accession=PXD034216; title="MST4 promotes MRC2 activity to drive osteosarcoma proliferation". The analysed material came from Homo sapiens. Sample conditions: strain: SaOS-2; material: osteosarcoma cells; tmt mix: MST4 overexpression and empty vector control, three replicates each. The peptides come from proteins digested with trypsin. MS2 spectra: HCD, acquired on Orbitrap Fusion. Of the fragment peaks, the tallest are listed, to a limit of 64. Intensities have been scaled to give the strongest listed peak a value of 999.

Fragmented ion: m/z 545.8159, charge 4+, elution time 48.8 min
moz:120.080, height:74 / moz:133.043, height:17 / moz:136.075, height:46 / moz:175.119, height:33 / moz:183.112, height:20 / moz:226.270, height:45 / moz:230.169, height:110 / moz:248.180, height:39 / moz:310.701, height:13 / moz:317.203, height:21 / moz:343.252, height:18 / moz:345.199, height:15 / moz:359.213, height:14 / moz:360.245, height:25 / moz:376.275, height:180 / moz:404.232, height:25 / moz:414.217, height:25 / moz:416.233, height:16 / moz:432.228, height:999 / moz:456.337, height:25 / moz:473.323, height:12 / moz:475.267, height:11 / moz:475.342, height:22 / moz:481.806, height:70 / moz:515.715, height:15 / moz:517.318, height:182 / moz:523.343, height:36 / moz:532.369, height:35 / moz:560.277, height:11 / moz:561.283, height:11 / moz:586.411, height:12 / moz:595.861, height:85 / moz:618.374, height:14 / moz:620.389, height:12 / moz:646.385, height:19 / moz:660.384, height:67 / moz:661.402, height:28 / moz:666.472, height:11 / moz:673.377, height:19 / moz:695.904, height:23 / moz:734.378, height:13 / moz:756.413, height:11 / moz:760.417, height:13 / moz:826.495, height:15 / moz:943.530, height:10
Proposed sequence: (tmt)-K(tmt)IFDIDEAEEGVK(tmt)
Confidence: 0.99
Competing matches: none
Elemental formula: C90[13C]12H165N18[15N]3O30
Mass error: +0.0 ppm
Bonds covered: 8 of 12
Neutral mass: 2179.234 Da
Order not shown by the fragments: K1-D4, I5-D6
Peak labels:
376.275	y1
230.169	tag ion
595.861	b6(2+)
120.080	imm(F)
481.806	b4(2+)
660.384	b7(2+)
532.369	y3
661.402	y4
695.904	b8(2+)
475.342	y2
760.417	b9(2+)